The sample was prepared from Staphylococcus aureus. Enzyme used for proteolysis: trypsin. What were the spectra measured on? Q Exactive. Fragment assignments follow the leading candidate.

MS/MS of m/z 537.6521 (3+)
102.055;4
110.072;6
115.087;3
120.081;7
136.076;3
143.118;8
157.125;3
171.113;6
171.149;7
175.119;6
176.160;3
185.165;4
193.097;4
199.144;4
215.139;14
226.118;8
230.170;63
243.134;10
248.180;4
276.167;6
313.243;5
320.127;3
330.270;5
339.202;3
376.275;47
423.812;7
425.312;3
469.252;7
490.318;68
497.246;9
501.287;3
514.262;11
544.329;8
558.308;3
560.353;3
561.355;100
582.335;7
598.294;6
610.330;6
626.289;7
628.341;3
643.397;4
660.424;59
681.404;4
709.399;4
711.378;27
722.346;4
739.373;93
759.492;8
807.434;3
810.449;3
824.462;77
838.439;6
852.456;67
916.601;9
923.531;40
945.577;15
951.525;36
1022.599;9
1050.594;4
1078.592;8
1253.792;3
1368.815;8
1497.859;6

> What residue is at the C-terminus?
Lysine (K).

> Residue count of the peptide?
12 amino acid residues.

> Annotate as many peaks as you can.
561.355,y3
739.373,b6
824.462,a7
490.318,y2
852.456,b7
230.170,tag ion
660.424,y4
376.275,y1
923.531,a8
951.525,b8
711.378,a6
215.139,a2
514.262,b4
243.134,b2
497.246,int. DRPQ
1022.599,a9
1368.815,y10
759.492,y5
226.118,int. PQ
544.329,y3-NH3
143.118,int. VA-CO
171.149,int. VV-CO
171.113,int. VA
1497.859,y11
643.397,y4-NH3
102.055,imm. E
1050.594,b9
199.144,int. VV
722.346,b6-NH3
339.202,int. PQI
1253.792,y9

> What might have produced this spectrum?
LEDRPQIVVANK[TMT6plex] (almost certain, 99%)

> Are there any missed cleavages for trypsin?
Zero.